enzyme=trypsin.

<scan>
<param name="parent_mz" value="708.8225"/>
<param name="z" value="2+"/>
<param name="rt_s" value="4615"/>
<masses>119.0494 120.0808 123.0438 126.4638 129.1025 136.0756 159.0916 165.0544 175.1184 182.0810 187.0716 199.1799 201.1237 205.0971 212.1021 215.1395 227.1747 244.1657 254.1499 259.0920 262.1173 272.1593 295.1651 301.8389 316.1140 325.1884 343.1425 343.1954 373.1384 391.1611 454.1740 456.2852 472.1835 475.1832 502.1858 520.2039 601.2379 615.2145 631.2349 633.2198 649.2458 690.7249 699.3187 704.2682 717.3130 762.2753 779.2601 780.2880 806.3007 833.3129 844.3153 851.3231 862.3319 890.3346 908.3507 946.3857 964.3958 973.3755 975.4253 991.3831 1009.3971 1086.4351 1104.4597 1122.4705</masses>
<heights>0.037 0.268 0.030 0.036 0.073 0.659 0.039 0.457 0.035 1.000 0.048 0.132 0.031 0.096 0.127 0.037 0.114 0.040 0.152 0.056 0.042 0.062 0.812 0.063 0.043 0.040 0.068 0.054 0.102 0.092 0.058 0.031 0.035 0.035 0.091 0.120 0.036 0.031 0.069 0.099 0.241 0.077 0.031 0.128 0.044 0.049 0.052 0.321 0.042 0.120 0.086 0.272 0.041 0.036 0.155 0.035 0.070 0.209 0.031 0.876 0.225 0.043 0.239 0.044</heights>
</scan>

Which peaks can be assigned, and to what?
mz,ion
120.08,imm(F)
136.08,imm(Y)
182.08,y1
187.07,internal GE
199.18,internal IL-CO
205.10,b2
215.14,internal TI
227.17,internal IL
254.15,internal GTI-H2O
259.09,internal EE
262.12,b3
272.16,internal GTI
295.17,y2
316.11,internal GEE
343.20,internal AGTI
373.14,internal GGEE
391.16,b4
520.20,b5
631.23,b6-H2O
649.25,b6
762.28,b7-H2O
780.29,b7
833.31,b8-H2O
851.32,b8
890.33,b9-H2O
908.35,b9
991.38,b10-H2O
1009.40,b10
1104.46,b11-H2O
1122.47,b11

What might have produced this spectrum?
FGGEEEMAGTILY
Confidence: 99%

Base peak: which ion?
For m/z 182.0810, the assignment is y1: the last residue (Y), charge 1+.